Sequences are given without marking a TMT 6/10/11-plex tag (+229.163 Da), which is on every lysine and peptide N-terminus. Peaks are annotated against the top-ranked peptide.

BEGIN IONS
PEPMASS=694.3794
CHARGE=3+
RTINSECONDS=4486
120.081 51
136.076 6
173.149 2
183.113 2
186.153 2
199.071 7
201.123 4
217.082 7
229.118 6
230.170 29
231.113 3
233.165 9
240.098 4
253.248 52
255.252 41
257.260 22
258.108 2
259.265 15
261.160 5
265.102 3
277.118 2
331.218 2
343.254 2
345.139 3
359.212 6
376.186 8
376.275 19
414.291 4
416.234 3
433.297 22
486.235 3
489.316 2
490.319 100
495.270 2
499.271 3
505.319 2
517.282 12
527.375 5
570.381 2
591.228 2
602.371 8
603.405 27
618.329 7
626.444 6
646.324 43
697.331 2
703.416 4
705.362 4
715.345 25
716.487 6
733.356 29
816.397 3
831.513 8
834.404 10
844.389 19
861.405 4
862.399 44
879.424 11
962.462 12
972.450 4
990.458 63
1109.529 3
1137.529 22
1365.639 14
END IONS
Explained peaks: y1 +K 376.275 | y2 +G 433.297 | y3 +G 490.319 | y4 +L 603.405 | y5 +L 716.487 | y6 +D 831.513 | b1 +E 359.212 | b2 +G 416.234 | b3 +T 517.282 | b4 +E 646.324 | b5 +S 733.356 | b6 +E 862.399 | b7 +Q 990.458 | b8 +F 1137.529 | b10 +LD 1365.639 | b3-H2O 499.271 | b5-H2O 715.345 | b6-H2O 844.389 | b7-H2O 972.450 | a1 331.218 | a4 618.329 | a5 705.362 | a6 834.404 | a7 962.462 | a8 1109.529 | ES-H2O internal 199.071 | LD-CO internal 201.123 | ES internal 217.082 | LD internal 229.118 | FL-CO internal 233.165 | EQ-H2O internal 240.098 | EQ internal 258.108 | FL internal 261.160 | SEQ internal 345.139 | FLD internal 376.186 | imm. F 120.081 | tag ion 230.170
Interpretation: EGTESEQFLDLLGGK
P(correct): 0.99
Molecular formula: C86[13C]8H151N19[15N]2O31
Precursor mass error: +3.3 ppm
Matched intensity: 75%
Stretches of unproven order: none

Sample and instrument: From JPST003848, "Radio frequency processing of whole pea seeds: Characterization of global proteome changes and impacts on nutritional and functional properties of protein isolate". The material is from Lathyrus oleraceus subsp. oleraceus. Protease: trypsin. Instrument of acquisition: Q Exactive.